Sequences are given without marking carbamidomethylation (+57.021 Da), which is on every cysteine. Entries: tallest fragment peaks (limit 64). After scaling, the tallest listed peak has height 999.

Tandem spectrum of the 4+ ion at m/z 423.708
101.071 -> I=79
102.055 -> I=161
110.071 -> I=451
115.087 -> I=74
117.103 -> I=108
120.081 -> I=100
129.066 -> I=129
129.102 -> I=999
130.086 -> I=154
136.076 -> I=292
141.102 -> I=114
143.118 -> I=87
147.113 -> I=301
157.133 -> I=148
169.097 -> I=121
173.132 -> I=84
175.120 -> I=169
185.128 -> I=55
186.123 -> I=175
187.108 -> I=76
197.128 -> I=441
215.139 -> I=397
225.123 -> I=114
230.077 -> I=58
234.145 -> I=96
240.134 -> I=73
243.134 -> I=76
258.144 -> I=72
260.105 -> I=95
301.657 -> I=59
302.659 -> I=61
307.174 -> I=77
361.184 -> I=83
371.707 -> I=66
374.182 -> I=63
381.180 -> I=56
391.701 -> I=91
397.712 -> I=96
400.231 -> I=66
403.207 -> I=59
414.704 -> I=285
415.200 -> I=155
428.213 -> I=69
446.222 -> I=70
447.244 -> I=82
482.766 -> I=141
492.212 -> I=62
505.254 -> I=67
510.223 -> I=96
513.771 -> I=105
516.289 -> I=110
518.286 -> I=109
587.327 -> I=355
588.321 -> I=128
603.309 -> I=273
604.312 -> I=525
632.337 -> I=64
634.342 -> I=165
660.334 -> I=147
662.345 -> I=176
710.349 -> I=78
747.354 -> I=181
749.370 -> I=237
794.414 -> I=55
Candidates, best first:
1) GKIETQHVAAM(ox)EM(ox)SK, probability 99%
Formula: C69H118N20O25S2 | Intensity explained: 35% | Protein: Hexokinase HKDC1 (Hkdc1, Q91W97) | Residues: 332-346 | Precursor neutral mass: 1690.803 Da | Order not shown by the fragments: G1-K2, I3-H7
Peaks accounted for: 101.071: imm Q, 102.055: imm E, 110.071: imm H, 129.102: y_1-H2O+, 130.086: y_1-NH3+, 141.102: b_3-H2O++, 147.113: y_1+, 169.097: b_2-NH3+, 186.123: b_2+, 234.145: y_2+, 381.180: y_3+, 397.712: b_7++, 446.222: y_4-CH4SO+, 447.244: b_8++, 482.766: b_9++, 492.212: y_4-H2O+, 510.223: y_4+, 518.286: b_10++, 794.414: b_7+

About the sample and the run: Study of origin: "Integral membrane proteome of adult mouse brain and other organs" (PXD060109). Species: Mus musculus. Sample details: genotype: wild type; material: intestine; extract: integral membrane fraction (carbonate-extracted); time: adult. Proteolysis: trypsin.